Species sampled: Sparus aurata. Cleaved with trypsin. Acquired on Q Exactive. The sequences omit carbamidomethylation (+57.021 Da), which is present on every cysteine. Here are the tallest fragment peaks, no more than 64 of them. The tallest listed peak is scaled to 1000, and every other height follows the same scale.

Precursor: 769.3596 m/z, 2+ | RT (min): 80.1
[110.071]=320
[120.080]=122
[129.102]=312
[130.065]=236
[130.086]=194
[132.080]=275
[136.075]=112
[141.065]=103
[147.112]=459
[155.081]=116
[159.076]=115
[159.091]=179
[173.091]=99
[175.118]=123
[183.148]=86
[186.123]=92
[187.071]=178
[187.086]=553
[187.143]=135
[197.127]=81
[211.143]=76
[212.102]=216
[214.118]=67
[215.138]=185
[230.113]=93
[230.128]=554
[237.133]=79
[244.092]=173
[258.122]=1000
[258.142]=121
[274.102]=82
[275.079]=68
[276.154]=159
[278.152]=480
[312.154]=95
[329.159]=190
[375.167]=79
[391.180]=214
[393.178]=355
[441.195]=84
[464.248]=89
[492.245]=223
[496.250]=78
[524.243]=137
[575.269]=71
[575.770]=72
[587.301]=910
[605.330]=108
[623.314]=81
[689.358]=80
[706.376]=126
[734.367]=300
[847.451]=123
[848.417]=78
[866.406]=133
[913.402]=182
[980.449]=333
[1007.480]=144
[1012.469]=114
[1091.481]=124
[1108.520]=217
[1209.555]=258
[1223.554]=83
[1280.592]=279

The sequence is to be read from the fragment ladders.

Precursor: m/z 769.3596; charge: 2+; neutral mass: 1536.705 Da.

y ladder, read from the C-terminal end, beginning with water plus a proton (19.018):
y1 147.112: +128.094 = K
y2 278.152: +131.040 = M
y3 393.178: +115.026 = D
y4 492.245: +99.067 = V
y5 605.330: +113.085 = L/I
y6 706.376: +101.046 = T
y7 866.406: +160.030 = C(+57.02)
y8 980.449: +114.043 = N
y10 1209.555: +229.106 = possibly Q + T (order not shown)
y11 1280.592: +71.037 = A
Going from the last y ion to the whole peptide (MH+): 257.12 = possibly A + W, or E + K, or E + Q (order not shown)

Reading from the N-terminal end, the b series starts at a proton (1.007):
b2 258.122: +257.115 = possibly A + W, or E + Q (order not shown)
b3 329.159: +71.037 = A

Together the steps give {257.115}A{229.106}NCTLVDMK, with each open stretch written as its mass. L stands for leucine or isoleucine, which have the same mass.

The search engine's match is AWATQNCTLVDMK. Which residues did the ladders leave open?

257.115: AW, 257.116 by calculation
229.106: TQ, 229.106 by calculation
Calculated mass 1536.706 Da; observed 1536.705 Da.

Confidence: 0.99
Peak assignments: 129.102 is y1-H2O, 130.086 is y1-NH3, 147.112 is y1, 155.081 is internal-AT-H2O, 159.091 is Imm-W, 173.091 is internal-AT, 187.143 is internal-TL-CO, 197.127 is internal-TL-H2O, 212.102 is internal-TQ-H2O, 215.138 is internal-TL, 230.113 is internal-TQ, 230.128 is a2, 258.122 is b2, 275.079 is internal-NC, 278.152 is y2, 329.159 is b3, 375.167 is y3-H2O, 393.178 is y3, 492.245 is y4, 605.330 is y5, 706.376 is y6, 866.406 is y7, 980.449 is y8, 1091.481 is y9-NH3, 1209.555 is y10, 1280.592 is y11